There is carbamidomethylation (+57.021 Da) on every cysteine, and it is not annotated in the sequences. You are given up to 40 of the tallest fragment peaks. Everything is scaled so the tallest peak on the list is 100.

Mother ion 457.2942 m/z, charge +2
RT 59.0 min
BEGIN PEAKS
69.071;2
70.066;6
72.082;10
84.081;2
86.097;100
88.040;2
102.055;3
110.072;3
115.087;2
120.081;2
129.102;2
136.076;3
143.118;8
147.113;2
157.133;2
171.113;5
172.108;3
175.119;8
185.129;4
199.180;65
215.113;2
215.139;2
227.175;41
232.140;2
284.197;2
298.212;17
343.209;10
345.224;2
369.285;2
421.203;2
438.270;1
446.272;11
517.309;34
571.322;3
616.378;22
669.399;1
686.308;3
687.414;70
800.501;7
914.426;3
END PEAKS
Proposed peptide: LLAVATIGR, probability 99%
Mods: none | Formula: C41H76N12O11 | Monoisotopic mass: 912.5757 Da | Mass error: -2.0 ppm | Share of listed intensity explained: 89% | Cleavages seen: 8 of 8 | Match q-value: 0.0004 | Neutral mass: 912.574 Da | Order not shown by the fragments: none
Fragment annotation: y_1 (175.119) | y_2 (232.140) | y_3 (345.224) | y_4 (446.272) | y_5 (517.309) | y_6 (616.378) | y_7 (687.414) | y_8 (800.501) | b_2 (227.175) | b_3 (298.212) | y_2-NH3 (215.113) | y_7-H2O (669.399) | a_2 (199.180) | AV-CO internal (143.118) | LA-CO internal (157.133) | AV internal (171.113) | LA internal (185.129) | TI internal (215.139) | LAV internal (284.197) | immonium V (72.082) | immonium L/I (86.097)

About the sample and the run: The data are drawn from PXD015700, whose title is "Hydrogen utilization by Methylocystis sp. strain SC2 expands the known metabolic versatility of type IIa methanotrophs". The sample under study is from Methylocystis hydrogenophila. Recorded for this sample: strain: SC2; material: cells. The protease here was trypsin. Source instrument: Q Exactive.